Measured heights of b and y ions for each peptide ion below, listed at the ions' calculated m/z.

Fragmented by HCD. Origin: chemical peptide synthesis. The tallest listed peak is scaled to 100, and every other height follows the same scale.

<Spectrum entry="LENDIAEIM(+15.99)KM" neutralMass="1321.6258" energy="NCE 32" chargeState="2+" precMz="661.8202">
<peak_mz>738.352 243.134 472.204 425.189 1080.506 278.153 538.273 667.315 851.437 966.463 357.177 1209.549 656.325 585.288 785.368 150.058 605.278</peak_mz>
<RelativeIntensity>100 85 60 56 54 41 40 30 29 18 13 13 12 10 7 4 3</RelativeIntensity>
<assignment>"y6" "b2" "b4" "y3" "y9" "y2" "y4" "y5" "y7" "y8" "b3" "y10" "b6" "b5" "b7" "y1" "y10++"</assignment>
</Spectrum>

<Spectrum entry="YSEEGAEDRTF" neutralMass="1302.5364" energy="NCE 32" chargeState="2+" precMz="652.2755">
<peak_mz>795.363 924.406 1053.448 1140.480 667.305 538.262 738.342 251.103 423.235 380.145 166.086 267.134</peak_mz>
<RelativeIntensity>100 55 44 39 34 28 21 17 15 8 4 4</RelativeIntensity>
<assignment>"y7" "y8" "y9" "y10" "y5" "y4" "y6" "b2" "y3" "b3" "y1" "y2"</assignment>
</Spectrum>

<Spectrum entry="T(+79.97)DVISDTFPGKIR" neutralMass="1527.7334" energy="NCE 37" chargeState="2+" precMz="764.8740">
<peak_mz>1020.547 1133.631 570.372 818.488 933.515 717.441 396.117 175.119 567.319 510.777 288.203 473.319 1347.727 1232.700 297.048 416.298 467.261</peak_mz>
<RelativeIntensity>100 51 48 45 26 18 9 7 6 5 4 4 4 3 2 2 2</RelativeIntensity>
<assignment>"y9" "y10" "y5" "y7" "y8" "y6" "b3" "y1" "y10++" "y9++" "y2" "y4" "y12" "y11" "b2" "y3" "y8++"</assignment>
</Spectrum>

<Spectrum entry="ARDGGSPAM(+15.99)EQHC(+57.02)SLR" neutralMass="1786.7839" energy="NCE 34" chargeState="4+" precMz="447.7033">
<peak_mz>544.247 535.266 457.215 672.325 574.253 538.734 415.522 622.779 800.383 929.426 375.235 175.119 336.666 321.154 465.217 343.172 400.194 228.146 288.203 712.337 272.627 400.695 383.171 1076.461 268.136 1147.498 200.601 229.111</peak_mz>
<RelativeIntensity>100 68 66 54 46 36 32 25 25 25 24 22 16 11 10 9 9 8 6 6 5 5 3 3 2 2 1 1</RelativeIntensity>
<assignment>"b6" "y4" "b5" "y5" "y9++" "y8++" "y10+++" "y10++" "y6" "y7" "y3" "y1" "y5++" "b7++" "y7++" "b3" "b4" "b2" "y2" "b8" "b6++" "y6++" "y9+++" "y8" "y4++" "y9" "b4++" "b5++"</assignment>
</Spectrum>

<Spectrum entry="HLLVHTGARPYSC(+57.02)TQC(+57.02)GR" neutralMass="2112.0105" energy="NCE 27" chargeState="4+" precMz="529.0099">
<peak_mz>757.335 706.812 300.684 659.324 463.303 550.912 351.208 621.630 251.150 392.171 621.277 498.254 678.301 600.362 364.234 574.623 583.935 746.878 797.401 825.865 232.140 329.195 531.937</peak_mz>
<RelativeIntensity>100 61 42 31 30 21 14 14 13 11 10 8 6 5 4 3 3 3 3 3 2 2 2</RelativeIntensity>
<assignment>"y13++" "y12++" "b5++" "y17+++" "b4" "y14+++" "b6++" "y16+++" "b2" "y3" "y5" "b13+++" "y11++" "b5" "b3" "b15+++" "y15+++" "b13++" "b14++" "y14++" "y2" "b9+++" "b14+++"</assignment>
</Spectrum>

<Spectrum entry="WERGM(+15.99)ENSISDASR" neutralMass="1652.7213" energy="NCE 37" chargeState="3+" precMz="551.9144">
<peak_mz>535.247 333.188 648.331 448.215 735.363 175.119 1006.405 805.330 919.373 503.706 676.287 262.151 849.406 460.190</peak_mz>
<RelativeIntensity>100 44 18 15 15 12 8 7 5 4 4 3 3 2</RelativeIntensity>
<assignment>"y5" "y3" "y6" "y4" "y7" "y1" "b8" "b6" "b7" "b8++" "b5" "y2" "y8" "b7++"</assignment>
</Spectrum>

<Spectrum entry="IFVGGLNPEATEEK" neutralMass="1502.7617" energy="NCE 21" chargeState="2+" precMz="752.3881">
<peak_mz>622.312 261.160 1144.548 803.378 1243.616 917.421 360.228 695.846 701.398 1087.527 587.355 474.271 506.246 417.250 1030.505 276.155 577.283 405.198 572.778 147.113 998.531 706.325 927.493 1228.621 1390.685 544.267 1099.578</peak_mz>
<RelativeIntensity>100 99 73 65 48 40 25 23 21 20 17 10 10 9 9 6 6 5 4 3 3 2 2 2 2 1 1</RelativeIntensity>
<assignment>"y12++" "b2" "y11" "y7" "y12" "y8" "b3" "y13++" "b7" "y10" "b6" "b5" "y4" "b4" "y9" "y2" "y5" "y3" "y11++" "y1" "b10" "y6" "b9" "b12" "y13" "y10++" "b11"</assignment>
</Spectrum>